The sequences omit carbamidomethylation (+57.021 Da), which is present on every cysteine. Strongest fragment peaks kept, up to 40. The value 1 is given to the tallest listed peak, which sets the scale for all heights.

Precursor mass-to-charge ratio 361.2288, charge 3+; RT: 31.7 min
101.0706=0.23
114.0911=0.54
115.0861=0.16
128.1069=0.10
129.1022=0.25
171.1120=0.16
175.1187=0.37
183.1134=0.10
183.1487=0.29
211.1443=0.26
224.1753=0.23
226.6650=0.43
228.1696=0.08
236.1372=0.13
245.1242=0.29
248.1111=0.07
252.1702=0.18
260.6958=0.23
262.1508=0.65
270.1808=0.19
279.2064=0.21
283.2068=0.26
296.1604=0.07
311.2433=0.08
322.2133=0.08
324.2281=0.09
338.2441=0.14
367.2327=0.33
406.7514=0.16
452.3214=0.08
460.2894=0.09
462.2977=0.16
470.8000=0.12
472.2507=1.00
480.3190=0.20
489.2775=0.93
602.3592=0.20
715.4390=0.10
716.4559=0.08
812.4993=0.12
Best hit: [Acetyl]-VKPLLQVSR 99%
Modified residues: acetylation on the N-terminus | Theoretical neutral mass: 1080.6655 Da | Precursor error: -0.9 ppm | Intensity explained: 68% | Order taken from the database: Q6-V7
Fragment ions: 175.1187 = y1 | 262.1508 = y2 | 489.2775 = y4 | 602.3592 = y5 | 715.4390 = y6 | 812.4993 = y7 | 406.7514 = y7 2+ | 470.8000 = y8 2+ | 270.1808 = b2 | 367.2327 = b3 | 480.3190 = b4 | 245.1242 = y2-NH3 | 472.2507 = y4-NH3 | 236.1372 = y4-H2O 2+ | 252.1702 = b2-H2O | 114.0911 = a1 | 452.3214 = a4 | 183.1487 = internal PL-CO | 211.1443 = internal PL | 324.2281 = internal PLL | 101.0706 = imm Q

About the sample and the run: The specimen is from Homo sapiens. The protease used was trypsin. Fragmentation | HCD.